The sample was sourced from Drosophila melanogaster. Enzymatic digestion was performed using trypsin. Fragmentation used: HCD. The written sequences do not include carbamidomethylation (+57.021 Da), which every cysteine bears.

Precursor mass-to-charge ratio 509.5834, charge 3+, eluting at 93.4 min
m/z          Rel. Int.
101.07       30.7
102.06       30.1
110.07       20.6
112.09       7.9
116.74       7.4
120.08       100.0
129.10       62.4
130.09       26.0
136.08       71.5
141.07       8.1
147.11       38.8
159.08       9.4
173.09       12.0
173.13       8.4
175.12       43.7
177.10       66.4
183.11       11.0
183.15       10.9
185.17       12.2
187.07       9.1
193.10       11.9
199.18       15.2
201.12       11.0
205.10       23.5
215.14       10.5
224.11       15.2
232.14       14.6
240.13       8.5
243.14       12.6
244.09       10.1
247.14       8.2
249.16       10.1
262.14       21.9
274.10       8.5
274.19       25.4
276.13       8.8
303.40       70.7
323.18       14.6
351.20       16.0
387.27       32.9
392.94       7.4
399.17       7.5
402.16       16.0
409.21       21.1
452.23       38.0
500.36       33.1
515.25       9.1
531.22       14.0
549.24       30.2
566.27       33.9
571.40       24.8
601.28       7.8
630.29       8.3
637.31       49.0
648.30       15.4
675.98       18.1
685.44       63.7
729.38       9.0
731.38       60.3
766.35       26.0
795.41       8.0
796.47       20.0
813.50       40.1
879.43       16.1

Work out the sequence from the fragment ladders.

The precursor sits at m/z 509.5834 with charge 3+, so the neutral mass is 1525.728 Da.

Reading from the C-terminal end, the y series starts at water plus a proton (19.018):
y1 175.12: +156.10 = R
y2 232.14: +57.02 = G
y4 452.23: +220.09 = a gap (could be G + Y, in either order)
y5 566.27: +114.04 = N
y6 637.31: +71.04 = A
y7 766.35: +129.04 = E
y8 879.43: +113.08 = L/I
Going from the last y ion to the whole peptide (MH+): 647.31 = a stretch of undetermined residues

b ions: N-terminus first, starting mass one proton (1.007):
b2 159.08: +158.07 = a gap (could be A + S, or G + T, in either order)
b3 274.10: +115.02 = D
b4 402.16: +128.06 = Q
b5 549.24: +147.08 = F
b6 648.30: +99.06 = V

From these steps alone: {158.07}DQFVLEAN{220.09}GR. L is written for L/I.

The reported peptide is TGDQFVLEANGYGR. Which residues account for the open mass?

- TG: calculated 158.069, observed 158.07
- GY: calculated 220.085, observed 220.09
Peptide mass: 1525.716 Da (calculated).

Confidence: 99%
Ion assignments: 175.12 y1 | 232.14 y2 | 452.23 y4 | 566.27 y5 | 637.31 y6 | 766.35 y7 | 879.43 y8 | 159.08 b2 | 274.10 b3 | 402.16 b4 | 549.24 b5 | 648.30 b6 | 141.07 b2-18 | 531.22 b5-18 | 630.29 b6-18 | 101.07 imm(Q) | 102.06 imm(E) | 112.09 imm(R-17) | 120.08 imm(F) | 136.08 imm(Y)